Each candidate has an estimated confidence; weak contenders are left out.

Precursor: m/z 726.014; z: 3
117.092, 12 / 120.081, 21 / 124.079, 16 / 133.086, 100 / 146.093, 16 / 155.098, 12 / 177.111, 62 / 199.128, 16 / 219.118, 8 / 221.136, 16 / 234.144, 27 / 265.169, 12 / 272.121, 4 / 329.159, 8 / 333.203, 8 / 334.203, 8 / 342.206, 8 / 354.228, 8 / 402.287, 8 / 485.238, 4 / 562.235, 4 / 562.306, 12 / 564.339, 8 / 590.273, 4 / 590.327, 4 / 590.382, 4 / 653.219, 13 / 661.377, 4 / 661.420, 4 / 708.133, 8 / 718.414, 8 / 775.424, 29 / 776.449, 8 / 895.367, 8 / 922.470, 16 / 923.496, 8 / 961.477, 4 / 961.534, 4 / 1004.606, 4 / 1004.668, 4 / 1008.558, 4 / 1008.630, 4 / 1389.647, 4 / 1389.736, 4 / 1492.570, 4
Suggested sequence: [+42.0106]-M[+15.9949]DSNFLIDFLM[+15.9949]GGVSAAVSK
Match probability: 0.90
Other candidates: none
PTMs: acetylation on the N-terminus, oxidation on M1 and oxidation on M11
Calculated mass: 2175.0228 Da
Bonds covered: 7 of 19
Observed mass: 2175.020 Da
Residues whose order the peaks leave open: M1-F5, L6-L10, S15-V18, S19-K20
Explained peaks: 120.081: imm F; 234.144: y2; 562.306: y6; 653.219: b5; 661.377: y7; 718.414: y8; 775.424: y9; 922.470: y10

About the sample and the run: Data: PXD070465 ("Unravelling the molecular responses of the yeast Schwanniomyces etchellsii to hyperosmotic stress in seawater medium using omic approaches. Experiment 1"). Schwanniomyces etchellsii was grown in freshwater-based (YPD) or seawater-based (SW-YPD) medium and sampled at different growth stages. Proteomes were compared to find molecular features behind its halotolerance. Experimental condition: organism: Schwanniomyces etchellsii; strain: CECT 11406; material: yeast cells. Protease: trypsin. The instrument was TripleTOF 6600+.